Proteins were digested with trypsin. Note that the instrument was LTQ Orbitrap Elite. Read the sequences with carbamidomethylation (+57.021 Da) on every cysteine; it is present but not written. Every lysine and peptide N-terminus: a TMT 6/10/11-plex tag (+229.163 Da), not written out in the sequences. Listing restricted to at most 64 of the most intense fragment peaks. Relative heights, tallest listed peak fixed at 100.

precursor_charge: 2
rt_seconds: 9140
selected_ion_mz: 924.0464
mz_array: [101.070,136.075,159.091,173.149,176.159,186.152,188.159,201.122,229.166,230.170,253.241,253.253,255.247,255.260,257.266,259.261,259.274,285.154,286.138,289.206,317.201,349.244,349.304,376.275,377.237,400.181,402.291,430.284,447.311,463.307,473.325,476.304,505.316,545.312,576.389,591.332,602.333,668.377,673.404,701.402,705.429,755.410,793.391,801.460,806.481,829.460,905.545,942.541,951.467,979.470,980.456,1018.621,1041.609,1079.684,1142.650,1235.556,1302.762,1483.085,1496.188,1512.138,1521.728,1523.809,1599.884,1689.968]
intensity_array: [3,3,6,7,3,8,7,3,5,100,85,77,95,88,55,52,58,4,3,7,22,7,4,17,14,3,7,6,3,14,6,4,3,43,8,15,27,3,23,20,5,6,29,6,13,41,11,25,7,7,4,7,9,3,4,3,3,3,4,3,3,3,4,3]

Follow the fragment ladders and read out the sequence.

For the precursor at m/z 924.0464 in charge state 2+, the neutral mass is 1846.078 Da.

For the y series, read from the C-terminus and start from water plus a proton (19.018):
y1 376.275: +357.257 = K(+229.16)
y2 463.307: +87.032 = S
y3 576.389: +113.082 = L/I
y4 705.429: +129.040 = E
y5 806.481: +101.052 = T
y6 905.545: +99.064 = V
y7 1018.621: +113.076 = L/I
y ion 1302.762: +284.141 = possibly F + H, or Q + R (order not shown)
Intact peptide (MH+) less the final y ion: 544.32 = a gap, left open

Stepping through the b ions from the N-terminus, beginning from a proton (1.007):
b1 317.201: +316.194 = S with the terminal +229.16
b2 430.284: +113.083 = L/I
b3 545.312: +115.028 = D
b4 602.333: +57.021 = G
b5 701.402: +99.069 = V
b6 829.460: +128.058 = Q
b7 942.541: +113.081 = L/I
b8 1041.609: +99.068 = V
b9 1142.650: +101.041 = T

Assigned peptide SLDGVQIVTELSK, theoretical mass 1846.082 Da. Telling L from I takes more than these masses.

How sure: secure
Explained peaks: [(376.275, "y1"), (463.307, "y2"), (576.389, "y3"), (705.429, "y4"), (806.481, "y5"), (905.545, "y6"), (1018.621, "y7"), (1302.762, "y10"), (317.201, "b1"), (430.284, "b2"), (545.312, "b3"), (602.333, "b4"), (701.402, "b5"), (829.460, "b6"), (942.541, "b7"), (1041.609, "b8"), (1142.650, "b9"), (289.206, "a1"), (402.291, "a2"), (673.404, "a5"), (801.460, "a6"), (285.154, "internal-GVQ"), (286.138, "internal-LDG"), (400.181, "internal-DGVQ"), (101.070, "imm(Q)"), (230.170, "tag ion")]